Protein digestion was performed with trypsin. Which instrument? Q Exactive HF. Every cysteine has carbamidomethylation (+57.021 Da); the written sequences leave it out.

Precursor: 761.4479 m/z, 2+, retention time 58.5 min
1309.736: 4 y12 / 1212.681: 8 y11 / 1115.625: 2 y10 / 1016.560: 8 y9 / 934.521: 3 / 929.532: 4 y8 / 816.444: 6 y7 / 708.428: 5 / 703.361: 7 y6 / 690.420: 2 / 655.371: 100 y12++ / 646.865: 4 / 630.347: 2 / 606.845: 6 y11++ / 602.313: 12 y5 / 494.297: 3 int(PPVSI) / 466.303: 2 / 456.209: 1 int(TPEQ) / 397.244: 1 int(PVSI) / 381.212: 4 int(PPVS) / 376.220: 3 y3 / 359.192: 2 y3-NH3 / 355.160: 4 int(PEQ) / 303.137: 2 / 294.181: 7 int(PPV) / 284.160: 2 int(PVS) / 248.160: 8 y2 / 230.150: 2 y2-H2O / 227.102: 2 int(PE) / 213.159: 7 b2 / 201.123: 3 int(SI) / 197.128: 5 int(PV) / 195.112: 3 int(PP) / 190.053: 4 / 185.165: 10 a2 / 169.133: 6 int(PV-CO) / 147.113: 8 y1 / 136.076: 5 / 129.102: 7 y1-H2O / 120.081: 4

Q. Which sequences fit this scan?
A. VLPPVSILTPEQTK
Reliability: 0.99

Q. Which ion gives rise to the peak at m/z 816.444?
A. That peak, m/z 816.444, is y7: the last 7 residues (LTPEQTK), charge 1+.

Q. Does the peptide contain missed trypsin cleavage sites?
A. No missed cleavages.

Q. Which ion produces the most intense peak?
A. The ion y12++ gives the peak at m/z 655.371; it corresponds to the last 12 residues (PPVSILTPEQTK), charge 2+.

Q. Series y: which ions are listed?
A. y1, y2, y3, y5, y6, y7, y8, y9, y10, y11 and y12.